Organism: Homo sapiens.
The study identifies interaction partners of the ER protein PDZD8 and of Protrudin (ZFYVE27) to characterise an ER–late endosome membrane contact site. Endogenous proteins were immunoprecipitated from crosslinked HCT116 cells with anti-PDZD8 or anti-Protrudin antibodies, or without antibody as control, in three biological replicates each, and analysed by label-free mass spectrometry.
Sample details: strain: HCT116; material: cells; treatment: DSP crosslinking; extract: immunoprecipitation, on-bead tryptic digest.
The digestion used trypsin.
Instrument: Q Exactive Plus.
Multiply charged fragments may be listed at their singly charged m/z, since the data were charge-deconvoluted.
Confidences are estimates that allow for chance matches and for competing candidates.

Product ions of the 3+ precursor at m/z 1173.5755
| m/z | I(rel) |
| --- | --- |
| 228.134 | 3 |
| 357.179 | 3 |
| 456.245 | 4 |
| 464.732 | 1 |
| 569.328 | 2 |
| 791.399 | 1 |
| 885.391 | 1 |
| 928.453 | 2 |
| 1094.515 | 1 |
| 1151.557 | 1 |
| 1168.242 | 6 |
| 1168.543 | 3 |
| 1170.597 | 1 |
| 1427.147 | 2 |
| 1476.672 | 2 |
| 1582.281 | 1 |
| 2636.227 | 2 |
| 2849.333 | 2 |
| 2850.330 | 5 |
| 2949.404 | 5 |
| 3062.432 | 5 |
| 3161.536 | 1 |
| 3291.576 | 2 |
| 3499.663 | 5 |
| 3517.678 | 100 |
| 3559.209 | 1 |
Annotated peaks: y8+ (791.40) | y9+ +H (928.45) | y9++ (464.73) | y24+ (2636.23) | y30+ (3291.58) | b2+ +NL (228.13) | b3+ +E (357.18) | b4+ +V (456.25) | b5+ +I (569.33)
Rank 1: NLEVIVTNGYDKDGFVQDIQNDIHASSSLNGR
Reliability: weak